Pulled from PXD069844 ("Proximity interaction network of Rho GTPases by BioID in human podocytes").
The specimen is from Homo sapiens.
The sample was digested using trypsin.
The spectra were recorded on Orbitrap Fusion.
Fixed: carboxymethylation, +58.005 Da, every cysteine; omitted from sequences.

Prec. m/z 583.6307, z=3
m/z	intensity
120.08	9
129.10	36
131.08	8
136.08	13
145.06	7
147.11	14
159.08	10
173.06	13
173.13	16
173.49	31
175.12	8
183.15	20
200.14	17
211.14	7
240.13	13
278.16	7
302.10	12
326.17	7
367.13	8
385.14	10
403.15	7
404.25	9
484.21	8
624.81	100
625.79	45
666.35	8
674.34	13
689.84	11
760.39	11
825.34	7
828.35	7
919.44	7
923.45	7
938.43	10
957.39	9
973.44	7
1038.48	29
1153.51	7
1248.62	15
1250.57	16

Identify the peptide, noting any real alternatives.
GTVIKPPVEEYEEMK
Estimated probability: 99%
Competing matches: none

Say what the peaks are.
y10(2+) 625.79; y1-H2O 129.10; y10 1250.57; y1 147.11; b3-H2O 240.13; immonium Y 136.08; y11(2+) 689.84; b2 159.08; y7 957.39; a2 131.08; PVE internal 326.17; y2 278.16; y6 828.35; y9 1153.51

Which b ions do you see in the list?
b2.

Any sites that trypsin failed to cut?
None.